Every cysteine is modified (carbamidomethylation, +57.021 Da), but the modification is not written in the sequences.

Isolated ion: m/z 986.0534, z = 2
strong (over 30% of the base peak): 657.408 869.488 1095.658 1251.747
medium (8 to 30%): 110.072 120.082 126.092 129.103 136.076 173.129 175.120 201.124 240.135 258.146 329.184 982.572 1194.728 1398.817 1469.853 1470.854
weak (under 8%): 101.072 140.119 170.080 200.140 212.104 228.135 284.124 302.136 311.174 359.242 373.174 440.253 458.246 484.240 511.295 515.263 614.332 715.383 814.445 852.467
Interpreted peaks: 175.12 (y1), 359.24 (y3), 657.41 (y6), 869.49 (y8), 982.57 (y9), 1095.66 (y10), 1194.73 (y11), 1251.75 (y12), 1398.82 (y13), 1469.85 (y14), 201.12 (b2), 852.47 (y8-17), 484.24 (b4-18), 173.13 (a2), 284.12 (SK(mal)-18 internal), 302.14 (SK(mal) internal), 373.17 (SK(mal)A internal), 101.07 (imm Q), 120.08 (imm F), 1470.85 (y14 13C)
Best candidate: SISK(mal)AFGVLIPDQGIALR
Assignment confidence: very high, 99%
Intensity explained: 71%
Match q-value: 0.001
Measured neutral mass: 1970.092 Da
Order taken from the database: S1-I2, S3-K4, P11-D12, Q13-I15, A16-L17

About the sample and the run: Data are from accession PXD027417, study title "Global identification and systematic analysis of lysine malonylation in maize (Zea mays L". The specimen is from Zea mays. Sample details: strain: Qingnong-11; material: young leaves; time: four-leaf stage; setting: greenhouse, 25 °C; extract: anti-malonyllysine antibody enrichment of tryptic peptides. Digest: trypsin. Acquired on Q Exactive Plus with HCD.